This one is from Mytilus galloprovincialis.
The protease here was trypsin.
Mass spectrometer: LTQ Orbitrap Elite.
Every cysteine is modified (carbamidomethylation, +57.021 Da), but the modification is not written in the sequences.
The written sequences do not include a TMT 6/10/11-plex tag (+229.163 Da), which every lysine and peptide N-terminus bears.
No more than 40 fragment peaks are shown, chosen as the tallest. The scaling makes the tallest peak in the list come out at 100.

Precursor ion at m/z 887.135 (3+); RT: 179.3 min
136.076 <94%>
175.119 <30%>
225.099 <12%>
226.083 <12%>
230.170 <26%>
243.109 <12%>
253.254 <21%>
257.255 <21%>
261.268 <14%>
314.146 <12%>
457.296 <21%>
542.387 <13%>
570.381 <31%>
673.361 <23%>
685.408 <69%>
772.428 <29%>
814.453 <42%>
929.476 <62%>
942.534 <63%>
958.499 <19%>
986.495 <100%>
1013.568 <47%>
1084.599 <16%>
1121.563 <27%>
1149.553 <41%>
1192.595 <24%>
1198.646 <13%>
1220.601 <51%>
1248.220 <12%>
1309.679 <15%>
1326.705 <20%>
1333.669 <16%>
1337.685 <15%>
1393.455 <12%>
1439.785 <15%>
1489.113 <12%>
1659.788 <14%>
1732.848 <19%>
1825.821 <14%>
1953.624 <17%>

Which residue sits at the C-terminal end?
Arginine [R].

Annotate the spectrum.
136.08 is immonium Y, 175.12 is y(1), 230.17 is tag ion, 243.11 is internal QN, 314.15 is internal QNA, 457.30 is b(3), 542.39 is a(4), 570.38 is b(4), 673.36 is y(6), 685.41 is b(5), 772.43 is y(7), 814.45 is b(6), 929.48 is b(7), 942.53 is y(9), 958.50 is a(8), 986.50 is b(8), 1013.57 is y(10), 1084.60 is y(11), 1121.56 is y(22)-H2O(2+), 1149.55 is b(9), 1192.60 is a(10), 1198.65 is y(12), 1220.60 is b(10), 1309.68 is y(13)-NH3, 1326.71 is y(13), 1333.67 is b(11), 1439.79 is y(14)

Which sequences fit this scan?
1. GLGLDEN[+0.9840]GYAIQNAAGLVGQELAR [99%]